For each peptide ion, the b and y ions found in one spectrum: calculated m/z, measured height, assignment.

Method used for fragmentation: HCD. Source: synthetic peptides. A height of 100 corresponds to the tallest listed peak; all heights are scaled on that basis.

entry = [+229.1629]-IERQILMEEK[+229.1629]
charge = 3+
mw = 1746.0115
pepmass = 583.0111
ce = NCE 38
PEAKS
[314.703:38] "b3++";
[343.254:12] "b1";
[376.276:100] "y1";
[378.732:25] "b4++";
[435.274:25] "b5++";
[472.297:25] "b2";
[491.816:38] "b6++";
[505.318:62] "y2";
[557.336:25] "b7++";
[621.858:25] "b8++";
[628.398:12] "b3";
[634.361:62] "y3";
[638.368:25] "y8++";
[686.379:25] "b9++";
[765.401:88] "y4";
[878.485:38] "y5";
[991.570:12] "y6"

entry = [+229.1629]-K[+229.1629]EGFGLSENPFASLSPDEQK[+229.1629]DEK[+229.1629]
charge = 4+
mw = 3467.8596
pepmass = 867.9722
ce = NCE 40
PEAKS
[294.218:3] "b1++";
[358.739:13] "b2++";
[376.276:27] "y1";
[387.250:7] "b3++";
[460.784:14] "b4++";
[489.295:49] "b5++";
[505.318:34] "y2";
[545.837:35] "b6++";
[553.335:9] "y5++";
[587.428:13] "b1";
[589.353:37] "b7++";
[617.856:29] "y6++";
[620.345:14] "y3";
[653.874:49] "b8++";
[675.369:6] "y7++";
[710.895:100] "b9++";
[716.471:10] "b2";
[723.896:46] "y8++";
[759.422:12] "b10++";
[767.412:30] "y9++";
[773.492:6] "b3";
[823.954:11] "y10++";
[832.956:8] "b11++";
[868.475:36] "b12++";
[902.988:23] "y12++";
[911.991:2] "b13++";
[920.561:10] "b4";
[976.522:8] "y13++";
[977.582:24] "b5";
[1025.049:8] "y14++";
[1060.575:2] "b16++";
[1090.666:11] "b6";
[1105.662:4] "y5";
[1146.592:2] "y16++";
[1177.698:8] "b7";
[1234.704:6] "y6";
[1246.639:2] "b19++";
[1306.741:11] "b8";
[1349.731:4] "y7";
[1420.784:19] "b9";
[1446.784:18] "y8";
[1533.816:9] "y9";
[1646.900:3] "y10";
[1733.932:2] "y11";
[1804.969:2] "y12"

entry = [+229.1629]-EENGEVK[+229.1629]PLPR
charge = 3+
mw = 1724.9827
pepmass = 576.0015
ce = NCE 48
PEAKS
[175.119:100] "y1";
[272.172:78] "y2";
[359.213:71] "b1";
[385.256:13] "y3";
[420.287:8] "y5++";
[469.821:11] "y6++";
[482.309:83] "y4";
[488.255:56] "b2";
[534.342:3] "y7++";
[562.853:5] "y8++";
[602.298:25] "b3";
[619.875:3] "y9++";
[622.848:40] "b7++";
[659.320:46] "b4";
[671.374:5] "b8++";
[776.443:5] "b10++";
[788.362:87] "b5";
[839.566:5] "y5";
[887.431:24] "b6";
[938.635:3] "y6";
[1124.699:3] "y8";
[1238.742:3] "y9";
[1367.784:3] "y10"

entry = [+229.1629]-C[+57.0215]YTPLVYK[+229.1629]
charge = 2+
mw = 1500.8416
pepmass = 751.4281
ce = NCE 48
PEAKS
[376.276:26] "y1";
[390.201:100] "b1";
[539.339:18] "y2";
[553.264:25] "b2";
[638.407:6] "y3";
[654.312:19] "b3";
[751.492:1] "y4";
[848.544:3] "y5";
[864.449:3] "b5"

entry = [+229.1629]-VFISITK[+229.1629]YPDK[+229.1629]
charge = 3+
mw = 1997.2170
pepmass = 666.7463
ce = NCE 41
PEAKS
[329.239:64] "b1";
[376.276:100] "y1";
[476.307:57] "b2";
[491.303:9] "y2";
[554.842:4] "y5++";
[588.355:83] "y3";
[589.391:30] "b3";
[605.366:9] "y6++";
[624.410:17] "b7++";
[661.908:4] "y7++";
[676.423:34] "b4";
[705.424:11] "y8++";
[705.942:15] "b8++";
[751.419:32] "y4";
[761.966:6] "y9++";
[789.507:13] "b5";
[811.982:6] "b10++";
[835.500:11] "y10++";
[890.555:13] "b6";
[1108.677:4] "y5";
[1209.724:4] "y6";
[1322.808:2] "y7";
[1409.840:4] "y8"

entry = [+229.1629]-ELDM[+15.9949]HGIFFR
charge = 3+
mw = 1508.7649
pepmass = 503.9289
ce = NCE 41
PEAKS
[175.119:24] "y1";
[322.187:7] "y2";
[359.213:22] "b1";
[388.714:14] "y6++";
[436.213:2] "b5++";
[464.723:3] "b6++";
[469.256:18] "y3";
[472.297:15] "b2";
[582.340:14] "y4";
[587.324:100] "b3";
[639.361:72] "y5";
[734.359:7] "b4";
[776.420:7] "y6"

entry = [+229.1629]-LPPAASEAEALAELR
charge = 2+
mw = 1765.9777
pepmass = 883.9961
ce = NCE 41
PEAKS
[175.119:34] "y1";
[288.203:56] "y2";
[343.254:100] "b1";
[417.246:5] "y3";
[440.307:10] "b2";
[488.283:11] "y4";
[601.367:9] "y5";
[608.397:5] "b4";
[664.346:5] "y13++";
[672.404:34] "y6";
[679.434:7] "b5";
[712.873:18] "y14++";
[766.466:2] "b6";
[801.446:10] "y7";
[872.484:29] "y8";
[895.509:3] "b7";
[966.546:2] "b8";
[1001.526:9] "y9";
[1088.558:18] "y10";
[1095.588:2] "b9";
[1159.595:16] "y11";
[1166.625:3] "b10";
[1230.632:18] "y12";
[1327.685:21] "y13";
[1424.738:39] "y14"